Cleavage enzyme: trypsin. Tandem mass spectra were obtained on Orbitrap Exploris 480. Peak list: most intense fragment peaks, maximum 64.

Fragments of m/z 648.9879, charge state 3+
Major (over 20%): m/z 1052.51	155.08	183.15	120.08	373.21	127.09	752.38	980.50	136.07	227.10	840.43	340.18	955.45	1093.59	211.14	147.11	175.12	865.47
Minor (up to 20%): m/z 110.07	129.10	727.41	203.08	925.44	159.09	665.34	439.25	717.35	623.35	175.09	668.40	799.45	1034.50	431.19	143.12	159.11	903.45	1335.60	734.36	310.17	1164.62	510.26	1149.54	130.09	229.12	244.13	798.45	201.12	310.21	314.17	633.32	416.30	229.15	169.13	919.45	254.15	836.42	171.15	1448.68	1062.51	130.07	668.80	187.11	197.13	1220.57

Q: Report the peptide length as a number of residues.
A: It has 18 residues.

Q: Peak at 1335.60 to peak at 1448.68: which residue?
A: The two peaks differ by 113.08; this matches leucine or isoleucine (L/I), residue mass 113.08.

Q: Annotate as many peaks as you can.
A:
immonium H: 110.07
immonium F: 120.08
a(2)+: 127.09
y(1)-H2O+: 129.10
y(1)-NH3+: 130.09
immonium Y: 136.07
y(1)+: 147.11
b(2)+: 155.08
internal SVG: 244.13
b(3)+: 254.15
y(2)+: 310.17
y(5)-NH3+: 734.36
y(7)+: 925.44
y(8)+: 1062.51
y(9)+: 1149.54
y(10)+: 1220.57
y(11)+: 1335.60
y(12)+: 1448.68

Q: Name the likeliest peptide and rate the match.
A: GPVSVGIDASHSSFFFYK (confidence 0.99)
Probable second peptide in the scan: MALDIEIATYR, charge 2, m/z 648.34; its peaks: y(1)+ 175.12, b(2)+ 203.08, b(4)+ 431.19, y(5)+ 623.35, y(6)+ 752.38, y(7)+ 865.47, y(8)+ 980.50, y(9)+ 1093.59, y(10)+ 1164.62